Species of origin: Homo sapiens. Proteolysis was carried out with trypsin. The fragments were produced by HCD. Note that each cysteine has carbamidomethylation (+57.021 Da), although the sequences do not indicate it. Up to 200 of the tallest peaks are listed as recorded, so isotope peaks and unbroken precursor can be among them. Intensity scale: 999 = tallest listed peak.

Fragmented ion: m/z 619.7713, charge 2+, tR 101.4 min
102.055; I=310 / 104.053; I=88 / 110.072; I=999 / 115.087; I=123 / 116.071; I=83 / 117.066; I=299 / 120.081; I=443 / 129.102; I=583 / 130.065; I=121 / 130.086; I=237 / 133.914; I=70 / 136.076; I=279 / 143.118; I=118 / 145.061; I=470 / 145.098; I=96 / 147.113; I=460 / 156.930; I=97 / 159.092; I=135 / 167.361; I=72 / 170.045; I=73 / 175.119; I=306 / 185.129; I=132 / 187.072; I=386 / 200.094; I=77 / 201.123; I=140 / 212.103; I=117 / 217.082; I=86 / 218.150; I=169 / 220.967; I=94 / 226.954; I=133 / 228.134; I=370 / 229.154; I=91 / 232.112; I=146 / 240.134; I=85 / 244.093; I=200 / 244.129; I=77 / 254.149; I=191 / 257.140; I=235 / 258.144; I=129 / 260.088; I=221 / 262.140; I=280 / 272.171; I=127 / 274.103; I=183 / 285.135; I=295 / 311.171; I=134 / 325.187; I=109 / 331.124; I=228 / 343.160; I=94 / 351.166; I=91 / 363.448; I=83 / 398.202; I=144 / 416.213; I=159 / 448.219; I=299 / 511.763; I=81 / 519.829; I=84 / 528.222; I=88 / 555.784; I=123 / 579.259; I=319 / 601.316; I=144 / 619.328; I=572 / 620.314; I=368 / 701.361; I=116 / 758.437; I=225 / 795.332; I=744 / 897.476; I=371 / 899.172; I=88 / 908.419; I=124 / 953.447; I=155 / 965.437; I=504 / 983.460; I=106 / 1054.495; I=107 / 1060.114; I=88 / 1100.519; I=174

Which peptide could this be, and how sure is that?
SGEGISEMWDK [very strong]

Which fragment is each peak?
Imm-E at 102.06, Imm-M at 104.05, a2 at 117.07, y1-18 at 129.10, y1-17 at 130.09, b2 at 145.06, y1 at 147.11, Imm-W at 159.09, GIS-18 internal at 240.13, GEG internal at 244.09, y2-18 at 244.13, GIS internal at 258.14, y2 at 262.14, b3 at 274.10, b4 at 331.12, y3 at 448.22, y4 at 579.26, y6 at 795.33, y7 at 908.42, y8 at 965.44

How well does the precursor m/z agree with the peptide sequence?
The deviation from the calculated m/z of 619.7715 is -0.4 ppm.

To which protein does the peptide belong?
Methylmalonic aciduria type A protein, mitochondrial (MMAA, Q8IVH4), residues 331 to 341.

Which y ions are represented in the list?
y1, y2, y3, y4, y6, y7 and y8.

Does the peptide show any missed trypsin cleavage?
There are none.